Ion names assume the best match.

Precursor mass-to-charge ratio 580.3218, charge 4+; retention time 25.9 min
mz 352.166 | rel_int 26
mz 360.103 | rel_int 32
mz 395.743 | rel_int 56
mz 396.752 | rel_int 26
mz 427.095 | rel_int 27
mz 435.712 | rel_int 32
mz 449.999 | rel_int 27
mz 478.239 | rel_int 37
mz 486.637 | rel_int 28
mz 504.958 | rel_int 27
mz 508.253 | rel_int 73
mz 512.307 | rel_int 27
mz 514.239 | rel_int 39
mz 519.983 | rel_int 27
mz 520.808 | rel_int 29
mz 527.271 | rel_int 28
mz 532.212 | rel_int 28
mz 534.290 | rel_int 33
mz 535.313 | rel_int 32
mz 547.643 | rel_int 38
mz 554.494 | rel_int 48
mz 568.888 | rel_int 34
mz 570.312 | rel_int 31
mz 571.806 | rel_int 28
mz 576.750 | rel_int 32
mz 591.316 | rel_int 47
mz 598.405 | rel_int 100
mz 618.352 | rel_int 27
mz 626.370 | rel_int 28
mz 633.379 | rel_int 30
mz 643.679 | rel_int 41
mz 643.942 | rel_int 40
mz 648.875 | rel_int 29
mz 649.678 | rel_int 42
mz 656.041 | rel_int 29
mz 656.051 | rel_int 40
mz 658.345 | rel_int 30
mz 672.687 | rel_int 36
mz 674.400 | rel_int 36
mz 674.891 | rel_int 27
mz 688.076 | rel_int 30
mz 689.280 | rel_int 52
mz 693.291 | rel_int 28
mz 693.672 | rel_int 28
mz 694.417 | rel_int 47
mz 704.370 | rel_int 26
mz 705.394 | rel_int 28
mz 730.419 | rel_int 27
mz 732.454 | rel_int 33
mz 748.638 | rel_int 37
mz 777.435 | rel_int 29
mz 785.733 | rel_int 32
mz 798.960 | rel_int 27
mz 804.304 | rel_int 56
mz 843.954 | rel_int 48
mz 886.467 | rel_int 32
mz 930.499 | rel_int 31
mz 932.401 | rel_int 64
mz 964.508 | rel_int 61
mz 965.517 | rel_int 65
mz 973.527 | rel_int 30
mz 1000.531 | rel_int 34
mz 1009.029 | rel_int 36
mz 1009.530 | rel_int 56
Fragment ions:
ion	m/z
b5	598.405
b7++	396.752
b12+++	504.958
b14++	843.954
b17++	973.527
b18++	1009.029
b17-H2O++	964.508
b18-NH3++	1000.531
b18++ isotope	1009.530
Top candidate: TKRVLPPNWKYESSTASALVA - 90%
Elemental formula: C105H168N28O31
Theoretical neutral mass: 2317.2430 Da
Error: +6.5 ppm
Protein's organism: Mus musculus
Order not fixed by the main ion series: T1-L5, N8-E12, T15-S17, L19-A21

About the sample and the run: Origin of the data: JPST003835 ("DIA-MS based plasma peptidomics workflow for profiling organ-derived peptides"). The biological source of the sample is Mus musculus. Sample preparation did not include digestion with a protease. Instrument for these spectra: timsTOF HT.